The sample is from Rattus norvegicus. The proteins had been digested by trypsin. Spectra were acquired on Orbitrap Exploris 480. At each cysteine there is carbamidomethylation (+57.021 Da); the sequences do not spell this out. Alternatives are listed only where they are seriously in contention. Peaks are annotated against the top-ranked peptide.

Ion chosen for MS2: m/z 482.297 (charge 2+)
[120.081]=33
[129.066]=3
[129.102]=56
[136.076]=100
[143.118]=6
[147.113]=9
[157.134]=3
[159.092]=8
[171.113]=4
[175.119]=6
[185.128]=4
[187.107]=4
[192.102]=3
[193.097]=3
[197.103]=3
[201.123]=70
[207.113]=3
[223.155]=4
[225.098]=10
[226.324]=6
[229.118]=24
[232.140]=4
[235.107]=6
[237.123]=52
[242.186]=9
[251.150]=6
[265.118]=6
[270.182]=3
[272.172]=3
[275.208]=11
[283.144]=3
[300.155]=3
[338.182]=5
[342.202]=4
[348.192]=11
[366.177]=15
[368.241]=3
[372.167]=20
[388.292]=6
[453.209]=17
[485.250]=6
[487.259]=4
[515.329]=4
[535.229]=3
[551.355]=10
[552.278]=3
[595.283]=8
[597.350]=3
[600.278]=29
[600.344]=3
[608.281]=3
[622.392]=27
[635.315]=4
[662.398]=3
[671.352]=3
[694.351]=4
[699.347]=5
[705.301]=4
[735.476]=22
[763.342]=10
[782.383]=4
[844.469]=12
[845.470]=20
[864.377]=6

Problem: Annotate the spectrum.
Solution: imm F at 120.08 | y1-18 at 129.10 | y1 at 147.11 | a2 at 201.12 | b2 at 229.12 | y2 at 275.21 | b3 at 342.20 | internal-LFS at 348.19 | y6(2+) at 368.24 | y3 at 388.29 | y5 at 622.39 | y6 at 735.48

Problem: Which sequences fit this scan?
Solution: DLLFSIKK
Estimated probability: 0.95
Runners-up: none found

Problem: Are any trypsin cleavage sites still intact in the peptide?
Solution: 1 left uncut: after K7.

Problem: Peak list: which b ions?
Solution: b2 and b3.

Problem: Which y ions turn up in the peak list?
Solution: y1, y2, y3, y5 and y6.

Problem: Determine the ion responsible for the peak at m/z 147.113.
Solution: The peak at m/z 147.113 is y1: the last residue (K), charge 1+.